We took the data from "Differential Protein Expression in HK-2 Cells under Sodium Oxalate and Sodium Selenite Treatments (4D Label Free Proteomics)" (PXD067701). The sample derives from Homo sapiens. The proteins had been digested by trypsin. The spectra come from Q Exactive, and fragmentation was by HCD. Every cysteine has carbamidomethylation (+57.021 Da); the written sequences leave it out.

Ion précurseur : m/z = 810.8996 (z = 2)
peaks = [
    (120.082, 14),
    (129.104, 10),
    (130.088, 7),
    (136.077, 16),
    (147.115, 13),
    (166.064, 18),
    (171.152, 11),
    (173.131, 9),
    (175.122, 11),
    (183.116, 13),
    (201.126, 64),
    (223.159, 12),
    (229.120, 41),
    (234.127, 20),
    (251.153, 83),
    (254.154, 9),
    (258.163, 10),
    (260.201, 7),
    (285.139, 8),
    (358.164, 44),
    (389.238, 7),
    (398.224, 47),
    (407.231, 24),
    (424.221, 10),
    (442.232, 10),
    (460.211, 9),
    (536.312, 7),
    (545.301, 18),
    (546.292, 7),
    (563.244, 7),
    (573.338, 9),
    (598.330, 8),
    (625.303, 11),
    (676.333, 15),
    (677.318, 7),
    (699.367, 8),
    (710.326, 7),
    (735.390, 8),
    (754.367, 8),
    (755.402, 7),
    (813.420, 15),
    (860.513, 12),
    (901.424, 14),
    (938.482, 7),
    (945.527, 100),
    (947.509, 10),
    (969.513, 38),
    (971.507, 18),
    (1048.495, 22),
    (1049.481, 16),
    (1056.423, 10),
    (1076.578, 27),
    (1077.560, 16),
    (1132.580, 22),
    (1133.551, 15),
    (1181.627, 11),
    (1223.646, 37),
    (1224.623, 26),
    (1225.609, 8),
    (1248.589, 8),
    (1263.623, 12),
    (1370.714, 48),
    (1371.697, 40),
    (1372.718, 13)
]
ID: DLEMYGVNYFEIK [99%]
Mods: none | Molecular formula: C75H109N15O23S | Theoretical neutral mass: 1619.7541 Da | Share of listed intensity explained: 26% | Backbone bonds with an ion: 9 of 12 | Organism: Homo sapiens | Precursor neutral mass: 1619.785 Da
Peaks accounted for:
y(1) 147.115
y(2) 260.201
y(3) 389.238
y(4) 536.312
y(6) 813.420
y(8) 969.513
y(9) 1132.580
y(10) 1263.623
b(2) 229.120
b(3) 358.164
y(1)-18 129.104
y(1)-17 130.088
a(2) 201.126
immonium F 120.082
immonium Y 136.077